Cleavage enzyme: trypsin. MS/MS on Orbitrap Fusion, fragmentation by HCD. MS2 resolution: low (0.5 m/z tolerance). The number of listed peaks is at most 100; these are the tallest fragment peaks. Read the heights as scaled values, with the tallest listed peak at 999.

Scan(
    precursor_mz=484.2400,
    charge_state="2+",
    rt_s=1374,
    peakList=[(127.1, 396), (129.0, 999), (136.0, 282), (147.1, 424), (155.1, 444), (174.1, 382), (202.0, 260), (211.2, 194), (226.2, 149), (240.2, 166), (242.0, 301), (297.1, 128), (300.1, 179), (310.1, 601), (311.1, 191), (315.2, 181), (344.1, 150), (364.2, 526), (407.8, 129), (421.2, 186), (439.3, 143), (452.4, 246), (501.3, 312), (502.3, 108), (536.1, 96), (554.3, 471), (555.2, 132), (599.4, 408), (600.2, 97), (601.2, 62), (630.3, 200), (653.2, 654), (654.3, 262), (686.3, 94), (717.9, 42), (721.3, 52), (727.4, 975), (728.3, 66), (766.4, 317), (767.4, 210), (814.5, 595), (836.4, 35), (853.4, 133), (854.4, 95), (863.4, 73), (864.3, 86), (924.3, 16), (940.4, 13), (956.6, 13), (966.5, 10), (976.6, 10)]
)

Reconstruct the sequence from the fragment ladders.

Precursor record: m/z 484.2400 | charge 2+ | neutral mass 966.465 Da.

y series, reading in from the C-terminus, initial value water plus a proton (19.018):
y1 147.1: +128.1 = K/Q
y2 310.1: +163.0 = Y
y3 439.3: +129.2 = E
y4 554.3: +115.0 = D
y5 653.2: +98.9 = V
y6 766.4: +113.2 = L/I
y7 853.4: +87.0 = S
The gap from the last y ion to the whole peptide (MH+) is 114.1, which corresponds to N

b-ion series, N-terminus onward, starting at 1.007 (a proton):
b2 202.0: +201.0 = perhaps N + S (order unknown)
b3 315.2: +113.2 = L/I

NSLVDEYK is the matched peptide, and its calculated mass is 966.466 Da. The steps do not tell L from I or K from Q, so the letters chosen there are not shown by the ladders.

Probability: 0.99
Fragment matches: 147.1 [y1+], 310.1 [y2+], 439.3 [y3+], 554.3 [y4+], 653.2 [y5+], 766.4 [y6+], 853.4 [y7+], 202.0 [b2+], 315.2 [b3+], 129.0 [y1-H2O+], 421.2 [y3-H2O+], 836.4 [y7-NH3+], 297.1 [b3-H2O+], 174.1 [a2+], 630.3 [a6+], 136.0 [imm(Y)], 555.2 [y4+ isotope], 654.3 [y5+ isotope]